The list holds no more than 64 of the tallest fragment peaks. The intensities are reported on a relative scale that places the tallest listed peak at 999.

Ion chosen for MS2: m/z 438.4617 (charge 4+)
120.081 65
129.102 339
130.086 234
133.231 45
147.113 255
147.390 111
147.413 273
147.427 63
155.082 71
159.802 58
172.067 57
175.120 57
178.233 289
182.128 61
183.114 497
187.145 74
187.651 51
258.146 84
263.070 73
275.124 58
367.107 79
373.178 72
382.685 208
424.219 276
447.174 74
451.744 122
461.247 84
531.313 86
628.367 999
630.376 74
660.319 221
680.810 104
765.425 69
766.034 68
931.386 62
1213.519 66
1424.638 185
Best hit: QVVDMM(ox)EHHPGVVEK, weak; alternatively QVVDM(ox)MEHHPGVVEK, weak
Peak identities (first sequence): y6 at 628.367; y1-H2O at 129.102; b4-H2O at 424.219; y1 at 147.113; y1-NH3 at 130.086; y12 at 1424.638; y8++ at 451.744; y5 at 531.313; y2-H2O at 258.146; internal PG at 155.082; y7 at 765.425; internal HH at 275.124

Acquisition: The study's record names Spodoptera frugiperda and Trichoplusia ni. Experimental condition: strain: High Five; material: cells; extract: tryptic peptides, high pH reversed-phase prefractionated; method: MaxQuant Andromeda peak list, HCD FTMS. Protein cleavage by trypsin. Charge deconvolution was applied to those fragments whose charge was readable.